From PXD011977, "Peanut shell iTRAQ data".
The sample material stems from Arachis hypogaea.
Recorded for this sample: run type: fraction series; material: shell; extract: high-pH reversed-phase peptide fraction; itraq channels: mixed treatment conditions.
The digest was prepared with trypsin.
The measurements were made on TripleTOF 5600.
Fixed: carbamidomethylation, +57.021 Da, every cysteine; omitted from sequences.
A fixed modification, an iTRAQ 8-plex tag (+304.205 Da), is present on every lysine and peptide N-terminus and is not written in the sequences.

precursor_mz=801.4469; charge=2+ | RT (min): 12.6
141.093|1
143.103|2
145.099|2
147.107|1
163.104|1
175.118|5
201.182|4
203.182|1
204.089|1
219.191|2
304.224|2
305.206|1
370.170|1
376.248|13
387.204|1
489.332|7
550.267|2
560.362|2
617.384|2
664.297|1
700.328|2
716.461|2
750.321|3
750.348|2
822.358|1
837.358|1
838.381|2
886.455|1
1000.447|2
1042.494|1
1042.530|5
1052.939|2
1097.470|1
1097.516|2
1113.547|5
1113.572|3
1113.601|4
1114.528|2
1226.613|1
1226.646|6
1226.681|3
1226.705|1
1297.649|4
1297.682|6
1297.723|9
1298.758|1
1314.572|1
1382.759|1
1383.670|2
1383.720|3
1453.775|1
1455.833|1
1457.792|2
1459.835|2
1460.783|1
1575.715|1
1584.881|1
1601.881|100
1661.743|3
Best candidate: AIAGVSVANQPDR (confidence 0.99)
Modified residues: only the fixed ones; Elemental formula: C61[13C]7H116N21[15N]O22; Share of listed intensity explained: 62%; Observed mass: 1600.879 Da; Residues the ladder does not order: S6-V7, A8-Q10, P11-D12
Fragment assignments: 175.118 y1, 370.170 y3-NH3, 376.248 b1, 387.204 y3, 489.332 b2, 560.362 b3, 617.384 b4, 700.328 y6, 716.461 b5, 886.455 y8, 1042.530 y10, 1113.572 y11, 1226.646 y12, 1601.881 precursor